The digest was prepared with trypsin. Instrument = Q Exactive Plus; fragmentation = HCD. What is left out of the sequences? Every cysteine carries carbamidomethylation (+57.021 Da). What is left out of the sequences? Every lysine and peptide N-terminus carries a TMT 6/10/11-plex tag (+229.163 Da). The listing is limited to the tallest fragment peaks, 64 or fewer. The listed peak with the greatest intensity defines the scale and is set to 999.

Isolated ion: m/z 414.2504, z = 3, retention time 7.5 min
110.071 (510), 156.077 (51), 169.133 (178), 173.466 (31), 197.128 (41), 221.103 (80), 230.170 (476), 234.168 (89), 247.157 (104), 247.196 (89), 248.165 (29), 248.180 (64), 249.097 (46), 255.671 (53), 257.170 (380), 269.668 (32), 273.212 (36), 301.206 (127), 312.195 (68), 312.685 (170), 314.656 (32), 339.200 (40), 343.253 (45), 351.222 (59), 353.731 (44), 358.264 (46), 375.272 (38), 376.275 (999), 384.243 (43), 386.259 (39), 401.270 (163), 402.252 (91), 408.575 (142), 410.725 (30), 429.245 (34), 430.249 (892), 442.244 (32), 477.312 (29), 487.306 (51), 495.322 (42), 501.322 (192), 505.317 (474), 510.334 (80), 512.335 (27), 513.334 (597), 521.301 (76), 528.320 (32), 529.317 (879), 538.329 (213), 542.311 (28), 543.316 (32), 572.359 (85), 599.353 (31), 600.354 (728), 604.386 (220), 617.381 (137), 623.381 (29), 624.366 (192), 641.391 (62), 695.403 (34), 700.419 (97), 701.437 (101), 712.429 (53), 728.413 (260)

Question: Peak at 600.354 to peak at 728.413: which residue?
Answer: A residue mass of 128.059, that of glutamine (Q), matches the observed gap of 128.059.

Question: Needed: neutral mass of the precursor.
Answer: The m/z less the proton mass (1.00728), all multiplied by 3, is 1239.729 Da.

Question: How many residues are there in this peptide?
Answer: Peptide length = 7 residues.

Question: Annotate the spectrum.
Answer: 376.275 (y1 +K), 513.334 (y2 +H), 257.170 (y2^2+), 641.391 (y3 +Q), 712.429 (y4 +A), 301.206 (b1 +A), 430.249 (b2 +E), 529.317 (b3 +V), 600.354 (b4 +A), 728.413 (b5 +Q), 358.264 (y1-18), 495.322 (y2-18), 623.381 (y3-18), 624.366 (y3-17), 312.685 (y3-17^2+), 695.403 (y4-17), 273.212 (a1), 402.252 (a2), 501.322 (a3), 572.359 (a4), 700.419 (a5), 408.575 (precursor-17^3+), 110.071 (imm H), 230.170 (whole tag)

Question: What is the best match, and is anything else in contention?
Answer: AEVAQHK [0.99]

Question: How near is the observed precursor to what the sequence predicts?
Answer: The error is -3.8 ppm relative to the theoretical m/z of 414.2520.